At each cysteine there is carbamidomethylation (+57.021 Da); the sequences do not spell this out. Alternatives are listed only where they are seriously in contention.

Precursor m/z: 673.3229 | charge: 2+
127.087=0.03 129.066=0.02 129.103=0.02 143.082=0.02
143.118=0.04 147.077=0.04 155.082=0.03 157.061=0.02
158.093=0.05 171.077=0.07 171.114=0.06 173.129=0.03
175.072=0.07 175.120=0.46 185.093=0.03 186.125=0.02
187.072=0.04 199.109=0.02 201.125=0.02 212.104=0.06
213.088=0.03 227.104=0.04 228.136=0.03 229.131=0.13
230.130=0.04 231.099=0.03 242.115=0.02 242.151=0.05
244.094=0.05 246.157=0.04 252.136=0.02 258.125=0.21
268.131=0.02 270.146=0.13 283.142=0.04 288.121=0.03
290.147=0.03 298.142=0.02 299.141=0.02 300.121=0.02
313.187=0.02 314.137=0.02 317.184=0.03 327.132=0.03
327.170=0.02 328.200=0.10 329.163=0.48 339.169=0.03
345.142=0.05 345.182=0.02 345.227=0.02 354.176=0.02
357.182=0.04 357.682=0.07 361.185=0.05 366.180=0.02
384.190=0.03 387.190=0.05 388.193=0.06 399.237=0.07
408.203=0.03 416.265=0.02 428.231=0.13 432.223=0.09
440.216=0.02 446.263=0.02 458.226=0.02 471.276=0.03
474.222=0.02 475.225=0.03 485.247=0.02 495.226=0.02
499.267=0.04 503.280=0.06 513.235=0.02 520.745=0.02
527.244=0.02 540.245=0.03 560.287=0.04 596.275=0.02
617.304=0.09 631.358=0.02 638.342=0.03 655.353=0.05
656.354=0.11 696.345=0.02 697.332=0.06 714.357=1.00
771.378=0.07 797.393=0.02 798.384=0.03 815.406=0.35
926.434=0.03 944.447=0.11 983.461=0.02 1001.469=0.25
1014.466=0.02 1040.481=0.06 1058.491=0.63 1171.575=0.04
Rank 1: SSLGGETPGQAAN(+0.98)R 99%
Mass error: +3.2 ppm
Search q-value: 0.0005
Species: Homo sapiens
Order taken from the database: none
Matched peaks:
175.12 y1
290.15 y2
361.19 y3
432.22 y4
560.29 y5
617.30 y6
714.36 y7
357.68 y7^2+
815.41 y8
408.20 y8^2+
944.45 y9
1001.47 y10
1058.49 y11
1171.58 y12
175.07 b2
345.18 b4
158.09 y1-NH3
697.33 y7-NH3
797.39 y8-H2O
798.38 y8-NH3
926.43 y9-H2O
983.46 y10-H2O
1040.48 y11-H2O
520.75 y11-H2O^2+
157.06 b2-H2O
270.15 b3-H2O
327.17 b4-H2O
384.19 b5-H2O
513.24 b6-H2O
147.08 a2
317.18 a4
127.09 internal-PG-CO
143.08 internal-AA
143.12 internal-LG-CO
155.08 internal-PG
171.11 internal-LG
173.13 internal-SL-CO
187.07 internal-GE
199.11 internal-TP
201.13 internal-SL
213.09 internal-ET-H2O
228.14 internal-LGG
231.10 internal-ET
244.09 internal-GGE
283.14 internal-PGQ
288.12 internal-GET
345.14 internal-GGET
540.25 internal-PGQAAN(+0.98)

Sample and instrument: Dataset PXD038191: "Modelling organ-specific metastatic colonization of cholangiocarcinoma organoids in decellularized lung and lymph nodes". The biological material was derived from Homo sapiens. Sample conditions: material: decellularized lung tissue. Digest: trypsin. MS2 spectra: HCD, acquired on Orbitrap Fusion Lumos.